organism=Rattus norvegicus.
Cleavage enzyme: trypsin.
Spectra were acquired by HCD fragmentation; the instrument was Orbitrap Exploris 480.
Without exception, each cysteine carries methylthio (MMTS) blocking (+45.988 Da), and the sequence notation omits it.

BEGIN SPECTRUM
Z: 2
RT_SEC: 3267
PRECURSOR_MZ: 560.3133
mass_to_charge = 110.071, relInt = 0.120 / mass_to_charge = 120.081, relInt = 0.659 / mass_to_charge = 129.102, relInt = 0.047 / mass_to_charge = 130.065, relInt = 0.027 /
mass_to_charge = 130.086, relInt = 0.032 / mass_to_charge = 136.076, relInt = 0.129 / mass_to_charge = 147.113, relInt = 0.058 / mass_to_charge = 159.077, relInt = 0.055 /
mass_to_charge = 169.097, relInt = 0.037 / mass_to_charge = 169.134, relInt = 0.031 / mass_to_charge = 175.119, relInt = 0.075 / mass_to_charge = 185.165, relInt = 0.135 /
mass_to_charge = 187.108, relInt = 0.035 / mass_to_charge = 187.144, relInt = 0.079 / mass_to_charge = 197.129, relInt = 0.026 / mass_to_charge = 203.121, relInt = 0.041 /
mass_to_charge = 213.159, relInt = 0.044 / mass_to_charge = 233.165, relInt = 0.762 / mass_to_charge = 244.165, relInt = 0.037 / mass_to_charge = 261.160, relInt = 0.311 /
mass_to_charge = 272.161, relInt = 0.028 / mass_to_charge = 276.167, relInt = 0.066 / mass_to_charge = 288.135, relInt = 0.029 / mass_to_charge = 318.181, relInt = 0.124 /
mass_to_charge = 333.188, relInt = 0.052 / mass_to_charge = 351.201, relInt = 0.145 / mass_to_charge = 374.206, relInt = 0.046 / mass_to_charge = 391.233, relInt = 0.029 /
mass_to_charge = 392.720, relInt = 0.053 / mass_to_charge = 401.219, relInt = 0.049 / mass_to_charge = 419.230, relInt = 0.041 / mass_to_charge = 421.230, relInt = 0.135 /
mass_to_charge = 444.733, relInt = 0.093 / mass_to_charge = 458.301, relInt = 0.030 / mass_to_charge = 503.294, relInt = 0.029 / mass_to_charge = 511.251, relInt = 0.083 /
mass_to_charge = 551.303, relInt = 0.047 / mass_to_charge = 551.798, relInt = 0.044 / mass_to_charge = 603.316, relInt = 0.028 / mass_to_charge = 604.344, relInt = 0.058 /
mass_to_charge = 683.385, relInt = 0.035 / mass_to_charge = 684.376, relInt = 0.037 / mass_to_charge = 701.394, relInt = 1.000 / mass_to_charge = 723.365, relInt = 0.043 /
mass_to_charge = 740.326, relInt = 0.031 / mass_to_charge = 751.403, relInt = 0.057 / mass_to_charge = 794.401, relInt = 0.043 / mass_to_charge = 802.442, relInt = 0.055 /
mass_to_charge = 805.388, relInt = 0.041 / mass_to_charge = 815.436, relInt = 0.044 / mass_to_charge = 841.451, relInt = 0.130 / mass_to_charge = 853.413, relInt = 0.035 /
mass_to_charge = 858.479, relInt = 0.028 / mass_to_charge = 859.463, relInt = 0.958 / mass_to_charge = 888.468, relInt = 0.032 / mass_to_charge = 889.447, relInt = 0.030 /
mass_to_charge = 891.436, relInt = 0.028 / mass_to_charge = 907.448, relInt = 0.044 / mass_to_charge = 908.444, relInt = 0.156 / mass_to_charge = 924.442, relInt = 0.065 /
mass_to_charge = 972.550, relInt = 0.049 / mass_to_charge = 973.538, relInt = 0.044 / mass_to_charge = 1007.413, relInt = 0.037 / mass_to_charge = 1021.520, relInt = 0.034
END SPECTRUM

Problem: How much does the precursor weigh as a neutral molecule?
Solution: 1118.612 Da, obtained as 2 × (m/z − 1.00728).

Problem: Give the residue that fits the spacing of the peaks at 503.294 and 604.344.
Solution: A residue mass of 101.048, that of threonine (T), matches the observed gap of 101.050.

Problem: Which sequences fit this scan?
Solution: FLGTPTTNLR
Reliability: secure, 99%

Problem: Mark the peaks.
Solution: 701.39 y6; 859.46 y8; 233.17 a2; 120.08 F immonium; 261.16 b2; 351.20 y6 2+; 421.23 y8-H2O 2+; 841.45 y8-H2O; 318.18 b3; 175.12 y1; 604.34 y5; 802.44 y7; 159.08 internal-GT; 392.72 y7-H2O 2+; 972.55 y9; 401.22 b4-H2O; 551.30 precursor-H2O 2+; 551.80 precursor-NH3 2+; 419.23 b4; 683.39 y6-H2O; 391.23 a4; 503.29 y4; 272.16 internal-LGT